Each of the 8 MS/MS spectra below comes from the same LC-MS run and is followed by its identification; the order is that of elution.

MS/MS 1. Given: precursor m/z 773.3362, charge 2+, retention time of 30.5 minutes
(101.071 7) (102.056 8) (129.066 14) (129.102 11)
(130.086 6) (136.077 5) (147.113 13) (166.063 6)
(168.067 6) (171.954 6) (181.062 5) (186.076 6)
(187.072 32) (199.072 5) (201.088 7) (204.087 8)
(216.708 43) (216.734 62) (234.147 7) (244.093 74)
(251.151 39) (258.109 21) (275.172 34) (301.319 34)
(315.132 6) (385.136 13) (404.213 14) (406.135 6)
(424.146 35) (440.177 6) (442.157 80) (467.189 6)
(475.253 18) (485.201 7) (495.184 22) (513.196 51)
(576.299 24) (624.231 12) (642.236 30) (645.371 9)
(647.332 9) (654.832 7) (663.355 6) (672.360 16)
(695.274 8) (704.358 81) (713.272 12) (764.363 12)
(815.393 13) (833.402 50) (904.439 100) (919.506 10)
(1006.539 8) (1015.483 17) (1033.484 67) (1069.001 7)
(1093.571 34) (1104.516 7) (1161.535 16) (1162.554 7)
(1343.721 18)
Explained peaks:
  147.113 y1 +K
  234.147 y2 +S
  576.299 y5 +GRE
  704.358 y6 +Q
  833.402 y7 +E
  713.272 b6
  129.102 y1-H2O
  130.086 y1-NH3
  815.393 y7-H2O
  1161.535 y10-NH3
  101.071 imm(Q)
  102.056 imm(E)
  136.077 imm(Y)
Putative IDs:
  TCYICEEQGRESK | 90%

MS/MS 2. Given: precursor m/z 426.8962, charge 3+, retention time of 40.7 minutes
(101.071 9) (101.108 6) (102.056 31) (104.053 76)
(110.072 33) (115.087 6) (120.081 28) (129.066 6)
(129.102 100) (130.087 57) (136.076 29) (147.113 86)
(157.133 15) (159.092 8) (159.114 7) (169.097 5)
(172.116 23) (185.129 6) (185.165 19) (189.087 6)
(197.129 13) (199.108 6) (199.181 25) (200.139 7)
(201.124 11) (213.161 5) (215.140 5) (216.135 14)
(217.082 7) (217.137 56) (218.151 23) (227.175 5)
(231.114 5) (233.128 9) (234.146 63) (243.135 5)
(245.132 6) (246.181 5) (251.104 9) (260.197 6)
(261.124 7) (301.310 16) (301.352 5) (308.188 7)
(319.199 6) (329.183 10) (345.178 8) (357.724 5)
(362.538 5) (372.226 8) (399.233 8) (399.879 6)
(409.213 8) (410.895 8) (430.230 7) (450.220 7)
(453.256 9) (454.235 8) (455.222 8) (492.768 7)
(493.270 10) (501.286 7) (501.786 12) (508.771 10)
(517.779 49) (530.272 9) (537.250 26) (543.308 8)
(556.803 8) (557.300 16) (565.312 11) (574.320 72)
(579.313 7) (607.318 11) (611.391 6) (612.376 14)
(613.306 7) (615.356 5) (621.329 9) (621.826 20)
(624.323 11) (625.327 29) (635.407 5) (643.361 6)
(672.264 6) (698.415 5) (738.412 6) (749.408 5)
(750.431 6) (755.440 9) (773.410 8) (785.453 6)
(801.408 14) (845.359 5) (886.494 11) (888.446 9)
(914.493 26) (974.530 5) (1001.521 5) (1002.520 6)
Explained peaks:
  147.113 y1 +K
  234.146 y2 +S
  450.220 y4 +SE
  537.250 y5 +S
  749.408 y7 +LV
  453.256 y8²⁺ +R
  517.779 y9²⁺ +E
  574.320 y10²⁺ +L
  245.132 b2 +ML
  530.272 b4 +ER
  643.361 b5 +L
  129.102 y1-H2O
  130.087 y1-NH3
  216.135 y2-H2O
  345.178 y3-H2O
  508.771 y9-H2O²⁺
  565.312 y10-H2O²⁺
  217.137 a2
  399.233 LER internal
  101.108 imm(K)
  102.056 imm(E)
  104.053 imm(M)
Putative IDs:
  MLERLVSSESK | 99%

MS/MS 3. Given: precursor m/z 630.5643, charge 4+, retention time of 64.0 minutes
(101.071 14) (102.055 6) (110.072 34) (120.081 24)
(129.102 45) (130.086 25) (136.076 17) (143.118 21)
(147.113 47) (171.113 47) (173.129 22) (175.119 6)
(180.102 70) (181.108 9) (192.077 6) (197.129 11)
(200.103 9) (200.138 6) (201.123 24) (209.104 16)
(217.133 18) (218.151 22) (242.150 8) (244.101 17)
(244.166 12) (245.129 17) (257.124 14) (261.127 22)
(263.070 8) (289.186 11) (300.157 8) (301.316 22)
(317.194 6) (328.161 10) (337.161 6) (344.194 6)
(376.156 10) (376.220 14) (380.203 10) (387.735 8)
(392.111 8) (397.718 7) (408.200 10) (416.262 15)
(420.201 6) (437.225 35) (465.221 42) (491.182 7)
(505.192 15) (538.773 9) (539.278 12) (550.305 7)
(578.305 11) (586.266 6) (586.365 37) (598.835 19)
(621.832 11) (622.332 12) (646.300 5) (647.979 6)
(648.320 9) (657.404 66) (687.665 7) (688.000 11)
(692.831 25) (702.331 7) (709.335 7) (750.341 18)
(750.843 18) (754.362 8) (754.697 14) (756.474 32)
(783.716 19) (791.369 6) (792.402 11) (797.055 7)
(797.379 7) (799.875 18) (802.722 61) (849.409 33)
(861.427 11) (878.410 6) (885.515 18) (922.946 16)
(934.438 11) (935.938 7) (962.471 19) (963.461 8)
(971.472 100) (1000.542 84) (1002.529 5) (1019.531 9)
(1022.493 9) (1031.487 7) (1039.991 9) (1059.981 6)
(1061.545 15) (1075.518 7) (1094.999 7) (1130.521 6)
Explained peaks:
  147.113 y1 +K
  218.151 y2 +A
  289.186 y3 +A
  376.220 y4 +S
  539.278 y5 +Y
  692.831 y12²⁺
  750.341 y13²⁺ +D
  799.875 y14²⁺ +V
  849.409 y15²⁺ +V
  922.946 y16²⁺ +F
  971.472 y17²⁺ +P
  647.979 y17³⁺
  1039.991 y18²⁺ +H
  1075.518 y19²⁺ +A
  783.716 y21³⁺ +AQ
  802.722 y22³⁺ +G
  171.113 b2 +LG
  242.150 b3 +A
  578.305 b6 +QAH
  934.438 b17²⁺
  129.102 y1-H2O
  130.086 y1-NH3
  200.138 y2-H2O
  201.123 y2-NH3
  180.102 y4-NH3²⁺
  791.369 y14-NH3²⁺
  962.471 y17-H2O²⁺
  1031.487 y18-NH3²⁺
  143.118 a2
  550.305 a6
  181.108 AH-CO internal
  200.103 AQ internal
  209.104 AH internal
  217.133 PF-CO internal
  245.129 PF internal
  257.124 GAQ internal
  328.161 GAQA internal
  337.161 QAH internal
  344.194 PFV internal
  408.200 AQAH internal
  101.071 imm(Q)
  102.055 imm(E)
  110.072 imm(H)
  120.081 imm(F)
  136.076 imm(Y)
  648.320 y17³⁺ isotope
  750.843 y13²⁺ isotope
Putative IDs:
  LGAQAHPFVVDCSQREEIYSAAK | 99%
Looks chimeric with: LM[Oxidation]DEVAGIVAAR [z=2] - y1 175.119, b2 261.127, y3 317.194, b3 376.156, y4 416.262, b4 505.192, y6 586.365, y7 657.404, y8 756.474, y9 885.515, y10 1000.542

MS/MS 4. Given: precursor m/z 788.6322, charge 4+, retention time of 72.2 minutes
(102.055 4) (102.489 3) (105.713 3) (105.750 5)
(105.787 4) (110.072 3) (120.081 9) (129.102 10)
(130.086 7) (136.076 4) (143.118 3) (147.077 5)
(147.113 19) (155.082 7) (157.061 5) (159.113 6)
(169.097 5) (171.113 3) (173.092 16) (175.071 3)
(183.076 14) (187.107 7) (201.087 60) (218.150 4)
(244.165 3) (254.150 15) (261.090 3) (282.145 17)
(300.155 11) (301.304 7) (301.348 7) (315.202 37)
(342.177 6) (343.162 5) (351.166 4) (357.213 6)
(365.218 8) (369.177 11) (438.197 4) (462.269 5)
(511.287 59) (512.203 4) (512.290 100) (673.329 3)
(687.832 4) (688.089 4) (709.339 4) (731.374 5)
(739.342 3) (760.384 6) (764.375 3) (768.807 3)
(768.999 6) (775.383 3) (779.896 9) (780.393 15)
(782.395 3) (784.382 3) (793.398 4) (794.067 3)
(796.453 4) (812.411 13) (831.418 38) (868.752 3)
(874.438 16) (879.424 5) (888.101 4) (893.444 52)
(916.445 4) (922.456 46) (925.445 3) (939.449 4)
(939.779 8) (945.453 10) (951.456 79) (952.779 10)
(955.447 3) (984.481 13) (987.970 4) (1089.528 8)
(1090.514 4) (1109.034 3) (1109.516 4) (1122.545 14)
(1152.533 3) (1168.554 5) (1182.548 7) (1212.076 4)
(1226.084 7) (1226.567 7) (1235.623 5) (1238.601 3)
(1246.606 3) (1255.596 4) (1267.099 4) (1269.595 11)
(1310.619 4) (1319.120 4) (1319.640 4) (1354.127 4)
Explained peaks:
  147.113 y1 +K
  218.150 y2 +A
  315.202 y3 +P
  462.269 y4 +F
  925.445 y17²⁺
  731.374 y20³⁺ +SVR
  793.398 y22³⁺ +SV
  812.411 y23³⁺ +G
  1246.606 y24²⁺ +G
  831.418 y24³⁺
  874.438 y25³⁺ +E
  893.444 y26³⁺ +G
  922.456 y27³⁺ +S
  951.456 y28³⁺ +S
  984.481 y29³⁺ +V
  201.087 b2 +EA
  300.155 b3 +V
  129.102 y1-H2O
  130.086 y1-NH3
  916.445 y17-H2O²⁺
  183.076 b2-H2O
  282.145 b3-H2O
  369.177 b4-H2O
  987.970 b21-NH3²⁺
  102.055 a1
  173.092 a2
  784.382 parent-NH3⁴⁺
  143.118 AV-CO internal
  147.077 SS-CO internal
  157.061 SS-H2O internal
  159.113 VS-CO internal
  169.097 PA internal
  171.113 AV internal
  175.071 SS internal
  187.107 VS internal
  120.081 imm(F)
Putative IDs:
  EAVSSGEGGSVSVRMAETVSARQPEGMFPAK | 90%

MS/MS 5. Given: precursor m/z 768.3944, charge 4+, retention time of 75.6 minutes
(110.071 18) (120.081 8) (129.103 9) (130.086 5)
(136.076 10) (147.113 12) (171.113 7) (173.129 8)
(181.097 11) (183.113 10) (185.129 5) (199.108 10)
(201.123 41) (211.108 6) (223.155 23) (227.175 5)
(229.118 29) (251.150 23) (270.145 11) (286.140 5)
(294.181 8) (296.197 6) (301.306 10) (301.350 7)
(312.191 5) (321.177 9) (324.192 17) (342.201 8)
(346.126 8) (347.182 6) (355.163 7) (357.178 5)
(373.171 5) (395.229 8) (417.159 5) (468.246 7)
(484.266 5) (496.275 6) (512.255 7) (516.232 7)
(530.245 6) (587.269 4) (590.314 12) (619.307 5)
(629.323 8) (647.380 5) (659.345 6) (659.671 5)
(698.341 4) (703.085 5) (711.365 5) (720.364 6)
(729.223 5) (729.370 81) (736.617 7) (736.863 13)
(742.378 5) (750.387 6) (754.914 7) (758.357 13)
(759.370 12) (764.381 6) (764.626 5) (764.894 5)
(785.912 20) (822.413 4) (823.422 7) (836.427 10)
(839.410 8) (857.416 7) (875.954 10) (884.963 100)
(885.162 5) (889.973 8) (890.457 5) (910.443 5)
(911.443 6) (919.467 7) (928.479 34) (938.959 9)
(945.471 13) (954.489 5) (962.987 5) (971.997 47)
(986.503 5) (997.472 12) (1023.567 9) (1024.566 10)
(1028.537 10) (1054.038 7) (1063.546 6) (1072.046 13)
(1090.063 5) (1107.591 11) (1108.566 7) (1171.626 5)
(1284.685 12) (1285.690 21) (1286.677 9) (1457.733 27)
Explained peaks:
  147.113 y1 +K
  321.177 y3 +SS
  647.380 y6 +RAV
  324.192 y6²⁺
  986.503 y9 +SHD
  1457.733 y14
  729.370 y14²⁺
  785.912 y15²⁺ +L
  836.427 y16²⁺ +T
  884.963 y17²⁺ +P
  590.314 y17³⁺
  971.997 y19²⁺ +SS
  1028.537 y20²⁺ +L
  1072.046 y21²⁺ +S
  910.443 y27³⁺
  711.365 y28⁴⁺ +I
  229.118 b2 +EV
  342.201 b3 +I
  758.357 b7
  857.416 b8 +V
  129.103 y1-H2O
  130.086 y1-NH3
  720.364 y14-H2O²⁺
  875.954 y17-H2O²⁺
  919.467 y18-H2O²⁺
  962.987 y19-H2O²⁺
  1063.546 y21-NH3²⁺
  211.108 b2-H2O
  395.229 b4-H2O
  496.275 b5-H2O
  839.410 b8-H2O
  997.472 b10-H2O
  201.123 a2
  171.113 VA internal
  181.097 PT-H2O internal
  185.129 IA internal
  199.108 PT internal
  286.140 DVA internal
  294.181 PTL-H2O internal
  312.191 PTL internal
  346.126 TED internal
  373.171 DVAS internal
  417.159 ATED internal
  110.071 imm(H)
Putative IDs:
  EVIATEDVASLSSPTLPSSSLSHDRAVSSK | 99%

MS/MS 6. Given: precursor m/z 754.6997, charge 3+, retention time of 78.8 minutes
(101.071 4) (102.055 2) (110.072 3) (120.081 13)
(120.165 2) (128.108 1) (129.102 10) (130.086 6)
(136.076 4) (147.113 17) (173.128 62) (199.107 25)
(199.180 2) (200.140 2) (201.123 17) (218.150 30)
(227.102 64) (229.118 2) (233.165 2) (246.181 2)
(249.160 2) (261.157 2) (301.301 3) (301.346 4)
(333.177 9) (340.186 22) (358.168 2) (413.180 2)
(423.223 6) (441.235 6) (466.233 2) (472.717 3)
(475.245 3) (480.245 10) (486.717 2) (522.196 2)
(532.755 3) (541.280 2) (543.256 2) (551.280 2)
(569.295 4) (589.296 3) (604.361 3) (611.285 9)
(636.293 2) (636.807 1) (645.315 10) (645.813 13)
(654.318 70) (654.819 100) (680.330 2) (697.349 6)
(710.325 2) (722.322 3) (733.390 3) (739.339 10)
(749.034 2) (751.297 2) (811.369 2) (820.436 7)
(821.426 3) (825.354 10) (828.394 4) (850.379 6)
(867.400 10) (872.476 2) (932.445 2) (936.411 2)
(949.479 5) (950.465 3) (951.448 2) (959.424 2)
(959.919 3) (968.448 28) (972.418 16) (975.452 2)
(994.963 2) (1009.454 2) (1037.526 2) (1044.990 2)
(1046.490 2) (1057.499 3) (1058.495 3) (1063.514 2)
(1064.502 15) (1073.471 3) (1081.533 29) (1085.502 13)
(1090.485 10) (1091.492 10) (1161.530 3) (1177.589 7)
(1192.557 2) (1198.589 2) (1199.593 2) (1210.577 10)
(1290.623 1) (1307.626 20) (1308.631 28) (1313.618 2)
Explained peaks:
  147.113 y1 +K
  246.181 y2 +V
  173.128 y3²⁺ +V
  604.361 y5 +CR
  820.436 y7 +SE
  949.479 y8 +E
  475.245 y8²⁺
  1064.502 y9 +D
  532.755 y9²⁺
  1177.589 y10 +L
  589.296 y10²⁺
  710.325 b5
  825.354 b6 +D
  413.180 b6²⁺
  972.418 b7 +F
  486.717 b7²⁺
  1085.502 b8 +L
  543.256 b8²⁺
  1198.589 b9 +L
  1313.618 b10 +D
  959.424 b15²⁺
  1058.495 b17²⁺ +VV
  129.102 y1-H2O
  130.086 y1-NH3
  932.445 y8-NH3
  466.233 y8-H2O²⁺
  1046.490 y9-H2O
  101.071 imm(Q)
  102.055 imm(E)
  120.081 imm(F)
  136.076 imm(Y)
  959.919 b15²⁺ isotope
  1199.593 b9 isotope
Putative IDs:
  FRYQDDFLLDESECRVVK | 99%

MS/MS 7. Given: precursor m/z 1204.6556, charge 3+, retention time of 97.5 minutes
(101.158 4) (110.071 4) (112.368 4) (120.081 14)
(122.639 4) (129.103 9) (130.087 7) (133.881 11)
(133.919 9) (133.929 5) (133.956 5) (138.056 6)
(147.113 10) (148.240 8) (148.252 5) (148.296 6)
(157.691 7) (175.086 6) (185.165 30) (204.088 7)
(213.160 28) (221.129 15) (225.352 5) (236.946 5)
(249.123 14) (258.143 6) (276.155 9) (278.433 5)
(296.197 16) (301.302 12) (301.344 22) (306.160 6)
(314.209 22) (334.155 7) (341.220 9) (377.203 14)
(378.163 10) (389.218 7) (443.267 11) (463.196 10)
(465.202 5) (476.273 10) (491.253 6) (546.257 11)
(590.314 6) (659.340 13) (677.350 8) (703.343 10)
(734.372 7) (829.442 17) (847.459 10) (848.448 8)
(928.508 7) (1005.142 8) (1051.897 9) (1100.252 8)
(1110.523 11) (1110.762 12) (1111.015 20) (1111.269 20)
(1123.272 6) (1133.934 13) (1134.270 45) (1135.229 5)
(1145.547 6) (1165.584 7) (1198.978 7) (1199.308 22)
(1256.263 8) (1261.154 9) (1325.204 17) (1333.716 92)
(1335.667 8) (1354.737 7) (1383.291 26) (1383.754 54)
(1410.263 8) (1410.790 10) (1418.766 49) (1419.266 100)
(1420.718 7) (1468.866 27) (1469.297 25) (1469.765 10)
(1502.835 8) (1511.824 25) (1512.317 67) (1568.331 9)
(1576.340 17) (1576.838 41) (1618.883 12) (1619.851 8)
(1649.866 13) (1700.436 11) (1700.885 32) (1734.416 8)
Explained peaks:
  147.113 y1 +K
  276.155 y2 +E
  377.203 y3 +T
  476.273 y4 +V
  1333.716 y23²⁺
  1418.766 y25²⁺ +AV
  1511.824 y27²⁺ +SV
  1576.340 y28²⁺ +E
  1649.866 y29²⁺ +F
  1100.252 y29³⁺
  1700.436 y30²⁺ +T
  1133.934 y30³⁺
  213.160 b2 +LV
  314.209 b3 +T
  590.314 b5 +FE
  677.350 b6 +S
  847.459 b8 +VA
  129.103 y1-H2O
  130.087 y1-NH3
  258.143 y2-H2O
  1325.204 y23-NH3²⁺
  1410.263 y25-NH3²⁺
  1502.835 y27-H2O²⁺
  296.197 b3-H2O
  443.267 b4-H2O
  659.340 b6-H2O
  829.442 b8-H2O
  928.508 b9-H2O
  185.165 a2
  1198.978 parent-NH3³⁺
  378.163 TFE internal
  120.081 imm(F)
  1134.270 y30³⁺ isotope
  1199.308 parent-NH3³⁺ isotope
  1419.266 y25²⁺ isotope
  1512.317 y27²⁺ isotope
  1576.838 y28²⁺ isotope
Putative IDs:
  LVTFESVAVPLQQGAEQQRRQPVFISQVVTEK | 90%

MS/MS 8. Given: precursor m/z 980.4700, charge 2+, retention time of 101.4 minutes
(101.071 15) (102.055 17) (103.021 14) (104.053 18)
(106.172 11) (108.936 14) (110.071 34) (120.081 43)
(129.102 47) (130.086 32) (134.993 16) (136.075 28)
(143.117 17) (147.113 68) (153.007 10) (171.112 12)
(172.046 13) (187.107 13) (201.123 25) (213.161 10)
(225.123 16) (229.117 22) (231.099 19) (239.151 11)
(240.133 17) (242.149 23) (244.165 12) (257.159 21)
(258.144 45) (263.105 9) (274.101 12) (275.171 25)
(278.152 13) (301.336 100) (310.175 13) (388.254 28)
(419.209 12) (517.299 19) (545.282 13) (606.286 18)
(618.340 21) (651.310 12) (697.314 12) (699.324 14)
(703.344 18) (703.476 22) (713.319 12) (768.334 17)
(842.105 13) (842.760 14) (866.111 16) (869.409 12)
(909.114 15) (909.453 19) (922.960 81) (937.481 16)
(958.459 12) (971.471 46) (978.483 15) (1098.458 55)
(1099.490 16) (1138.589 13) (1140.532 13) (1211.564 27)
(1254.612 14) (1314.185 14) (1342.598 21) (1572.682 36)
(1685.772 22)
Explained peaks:
  147.113 y1 +K
  275.171 y2 +Q
  388.254 y3 +L
  517.299 y4 +E
  618.340 y5 +T
  922.960 y15²⁺
  263.105 b2 +DF
  419.209 b3 +R
  697.314 b5 +FM
  869.409 b7 +AT
  1098.458 b9 +ND
  1211.564 b10 +L
  606.286 b10²⁺
  1342.598 b11 +M
  1572.682 b13 +TE
  1685.772 b14 +L
  129.102 y1-H2O
  130.086 y1-NH3
  257.159 y2-H2O
  258.144 y2-NH3
  713.319 b12-H2O²⁺
  971.471 parent-H2O²⁺
  201.123 DL-CO internal
  229.117 DL internal
  231.099 TE internal
  242.149 LQ internal
  101.071 imm(Q)
  102.055 imm(E)
  104.053 imm(M)
  120.081 imm(F)
Putative IDs:
  DFRFMATNDLMTELQK | 99%

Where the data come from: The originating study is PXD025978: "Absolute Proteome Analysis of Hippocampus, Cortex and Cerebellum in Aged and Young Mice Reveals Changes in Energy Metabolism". The sample was prepared from Mus musculus. Recorded for this sample: strain: C57BL/10J; extract: SDS lysate, MED FASP LysC and trypsin digest. The digest was prepared with trypsin. Spectra were acquired by HCD fragmentation; the instrument was Q Exactive HF.